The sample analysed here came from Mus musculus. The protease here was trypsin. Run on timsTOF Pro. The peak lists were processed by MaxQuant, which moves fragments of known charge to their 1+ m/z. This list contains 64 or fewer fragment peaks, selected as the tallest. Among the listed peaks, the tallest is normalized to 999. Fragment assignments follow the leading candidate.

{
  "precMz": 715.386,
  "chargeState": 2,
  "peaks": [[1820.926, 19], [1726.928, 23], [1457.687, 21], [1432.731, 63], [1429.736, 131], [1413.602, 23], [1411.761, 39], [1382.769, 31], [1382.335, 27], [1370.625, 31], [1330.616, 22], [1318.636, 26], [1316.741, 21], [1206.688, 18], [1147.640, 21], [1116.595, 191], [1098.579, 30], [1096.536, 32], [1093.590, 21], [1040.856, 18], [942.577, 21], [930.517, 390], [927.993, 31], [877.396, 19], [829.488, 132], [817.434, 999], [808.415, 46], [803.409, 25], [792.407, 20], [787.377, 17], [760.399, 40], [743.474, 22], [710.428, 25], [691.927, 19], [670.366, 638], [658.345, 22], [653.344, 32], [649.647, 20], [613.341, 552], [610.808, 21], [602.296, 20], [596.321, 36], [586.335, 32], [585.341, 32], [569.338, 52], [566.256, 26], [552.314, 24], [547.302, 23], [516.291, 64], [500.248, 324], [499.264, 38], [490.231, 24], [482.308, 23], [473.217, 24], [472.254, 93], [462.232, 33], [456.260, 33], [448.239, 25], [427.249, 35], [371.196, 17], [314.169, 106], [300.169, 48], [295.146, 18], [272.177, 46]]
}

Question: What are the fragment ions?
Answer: 272.177 (int IW-CO), 300.169 (int IW), 314.169 (b3+), 472.254 (a4+), 499.264 (y4-NH3+), 500.248 (b4+), 516.291 (y4+), 596.321 (y5-NH3+), 653.344 (y6-NH3+), 670.366 (y6+), 760.399 (b6+), 930.517 (y8+), 1116.595 (y9+)

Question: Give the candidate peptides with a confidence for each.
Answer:
#1 AEIWIFGPPPFR (near certain)